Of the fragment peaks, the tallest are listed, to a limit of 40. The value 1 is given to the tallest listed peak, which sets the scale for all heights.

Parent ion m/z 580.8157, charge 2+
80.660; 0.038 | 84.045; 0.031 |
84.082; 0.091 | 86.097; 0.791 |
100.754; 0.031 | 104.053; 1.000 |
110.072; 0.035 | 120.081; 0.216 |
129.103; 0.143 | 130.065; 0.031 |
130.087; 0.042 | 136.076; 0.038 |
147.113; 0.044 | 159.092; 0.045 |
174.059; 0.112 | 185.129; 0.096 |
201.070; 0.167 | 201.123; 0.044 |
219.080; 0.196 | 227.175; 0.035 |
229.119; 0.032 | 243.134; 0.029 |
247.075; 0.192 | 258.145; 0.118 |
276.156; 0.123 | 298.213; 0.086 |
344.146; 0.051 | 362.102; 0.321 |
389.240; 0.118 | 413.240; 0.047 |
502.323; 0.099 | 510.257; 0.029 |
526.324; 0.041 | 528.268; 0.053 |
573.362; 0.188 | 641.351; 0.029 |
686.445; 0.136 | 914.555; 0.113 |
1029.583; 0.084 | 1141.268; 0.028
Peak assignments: 147.113 -> y_1; 276.156 -> y_2; 389.240 -> y_3; 502.323 -> y_4; 573.362 -> y_5; 686.445 -> y_6; 914.555 -> y_8; 1029.583 -> y_9; 247.075 -> b_2; 362.102 -> b_3; 129.103 -> y_1-H2O; 130.087 -> y_1-NH3; 258.145 -> y_2-H2O; 219.080 -> a_2; 185.129 -> int. LA; 201.123 -> int. DL-CO; 227.175 -> int. LL; 229.119 -> int. DL; 243.134 -> int. LE; 298.213 -> int. LLA; 344.146 -> int. DDL; 413.240 -> int. DLLA; 84.045 -> E-H2O immonium; 84.082 -> K-NH3 immonium; 86.097 -> L/I immonium; 104.053 -> M immonium
Interpretation: MDDLLALLEK, firm
Mods: none; Elemental formula: C51H89N11O17S; Matched intensity: 83%; Cleavages seen: 9 of 9; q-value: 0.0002; Precursor neutral mass: 1159.617 Da

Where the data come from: Enzyme: trypsin. Data acquired on Q Exactive.